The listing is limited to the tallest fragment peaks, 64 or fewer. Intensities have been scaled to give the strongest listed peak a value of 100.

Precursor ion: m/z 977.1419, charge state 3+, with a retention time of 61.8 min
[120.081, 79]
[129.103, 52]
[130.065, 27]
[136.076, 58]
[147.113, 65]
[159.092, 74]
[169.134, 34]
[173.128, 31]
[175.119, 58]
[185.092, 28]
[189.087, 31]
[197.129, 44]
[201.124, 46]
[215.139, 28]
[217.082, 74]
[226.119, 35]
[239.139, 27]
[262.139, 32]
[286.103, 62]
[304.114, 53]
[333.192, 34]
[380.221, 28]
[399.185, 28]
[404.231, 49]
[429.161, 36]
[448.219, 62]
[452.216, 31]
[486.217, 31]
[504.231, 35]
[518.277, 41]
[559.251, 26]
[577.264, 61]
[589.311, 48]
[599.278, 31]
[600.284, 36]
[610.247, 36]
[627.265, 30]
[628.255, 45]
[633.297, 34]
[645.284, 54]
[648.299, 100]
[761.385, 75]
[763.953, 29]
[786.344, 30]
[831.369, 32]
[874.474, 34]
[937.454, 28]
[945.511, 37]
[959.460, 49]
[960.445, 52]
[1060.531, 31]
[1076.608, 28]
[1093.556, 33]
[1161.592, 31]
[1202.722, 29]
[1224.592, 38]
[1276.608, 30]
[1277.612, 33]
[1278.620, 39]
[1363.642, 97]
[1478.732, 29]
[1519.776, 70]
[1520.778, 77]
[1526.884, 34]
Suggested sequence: SESLSPYTTWLSTISDTDALLAEWDK
Confidence in the match: near certain
Lower-ranked matches: nothing close
Molecular formula: C131H197N29O47 | Matched intensity: 51% | Bonds covered: 15 of 25 | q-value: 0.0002 | Protein: von Willebrand factor A domain-containing protein 8 (VWA8, A3KMH1) | Location: 1471-1496 | Organism: Homo sapiens
Fragment ions: 129.103 is y1-H2O | 136.076 is immonium Y | 147.113 is y1 | 159.092 is immonium W | 173.128 is int. SL-CO | 185.092 is int. SP | 189.087 is a2 | 197.129 is int. TI-H2O | 201.124 is int. SL | 215.139 is int. TI | 217.082 is b2 | 262.139 is y2 | 286.103 is b3-H2O | 304.114 is b3 | 399.185 is b4-H2O | 448.219 is y3 | 486.217 is b5-H2O | 504.231 is b5 | 559.251 is y4-H2O | 577.264 is y4 | 648.299 is y5 | 761.385 is y6 | 874.474 is y7 | 945.511 is y8 | 1060.531 is y9 | 1161.592 is y10 | 1276.608 is y11 | 1277.612 is y11 M+1 | 1278.620 is y11 M+2 | 1363.642 is y12

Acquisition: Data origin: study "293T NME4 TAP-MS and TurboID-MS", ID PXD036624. The sample was taken from Homo sapiens. Recorded for this sample: strain: HEK293T; material: cells; treatment: bait: NME4. Proteolysis: trypsin. Acquired on Q Exactive HF with HCD.